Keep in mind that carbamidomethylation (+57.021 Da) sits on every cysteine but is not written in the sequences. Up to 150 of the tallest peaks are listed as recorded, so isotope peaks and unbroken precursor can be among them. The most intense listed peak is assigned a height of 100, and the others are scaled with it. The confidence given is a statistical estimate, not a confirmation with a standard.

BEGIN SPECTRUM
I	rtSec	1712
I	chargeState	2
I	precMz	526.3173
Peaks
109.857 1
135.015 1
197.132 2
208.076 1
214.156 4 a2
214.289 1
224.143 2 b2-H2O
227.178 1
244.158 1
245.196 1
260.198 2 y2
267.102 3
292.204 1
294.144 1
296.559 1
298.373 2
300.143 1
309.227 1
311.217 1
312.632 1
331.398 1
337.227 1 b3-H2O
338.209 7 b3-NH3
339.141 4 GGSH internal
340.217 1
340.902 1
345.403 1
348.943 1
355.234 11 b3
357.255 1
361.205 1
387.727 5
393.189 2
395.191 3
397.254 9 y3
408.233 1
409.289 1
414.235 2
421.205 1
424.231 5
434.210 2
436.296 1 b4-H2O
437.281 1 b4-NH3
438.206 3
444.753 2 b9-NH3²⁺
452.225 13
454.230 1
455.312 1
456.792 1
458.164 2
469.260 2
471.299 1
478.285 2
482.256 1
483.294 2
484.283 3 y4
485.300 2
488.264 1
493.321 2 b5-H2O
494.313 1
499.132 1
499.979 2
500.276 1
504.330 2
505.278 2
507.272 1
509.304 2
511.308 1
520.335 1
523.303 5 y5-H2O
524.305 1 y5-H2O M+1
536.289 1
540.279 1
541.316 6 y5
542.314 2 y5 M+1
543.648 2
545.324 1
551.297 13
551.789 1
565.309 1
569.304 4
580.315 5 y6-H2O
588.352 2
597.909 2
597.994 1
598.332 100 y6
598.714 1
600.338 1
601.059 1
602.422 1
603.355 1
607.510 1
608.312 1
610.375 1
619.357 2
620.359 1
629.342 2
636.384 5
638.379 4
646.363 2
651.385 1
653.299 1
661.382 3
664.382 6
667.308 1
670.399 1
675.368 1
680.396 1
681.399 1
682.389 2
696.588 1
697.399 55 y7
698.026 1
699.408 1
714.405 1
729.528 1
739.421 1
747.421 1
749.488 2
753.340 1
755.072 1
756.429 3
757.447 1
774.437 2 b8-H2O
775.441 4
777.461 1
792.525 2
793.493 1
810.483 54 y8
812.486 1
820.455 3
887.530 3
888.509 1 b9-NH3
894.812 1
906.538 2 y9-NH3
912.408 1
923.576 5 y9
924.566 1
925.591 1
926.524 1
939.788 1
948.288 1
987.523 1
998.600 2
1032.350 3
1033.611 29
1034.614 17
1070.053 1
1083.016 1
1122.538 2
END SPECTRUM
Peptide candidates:
  QLLVGGSHLK: almost certain
Modified residues: none
Chemical formula: C47H82N14O13
Calculated monoisotopic mass: 1050.6186 Da
Mass error: +1.4 ppm
Intensity explained: 54%
Bond coverage: 8 of 9
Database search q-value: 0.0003
Protein's organism: Homo sapiens
Measured neutral mass: 1050.620 Da
Peptide ends: one end was not made by the enzyme

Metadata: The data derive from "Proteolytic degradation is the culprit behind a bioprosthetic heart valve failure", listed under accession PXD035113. This one is from Homo sapiens. Protein cleavage by trypsin. Run on maXis.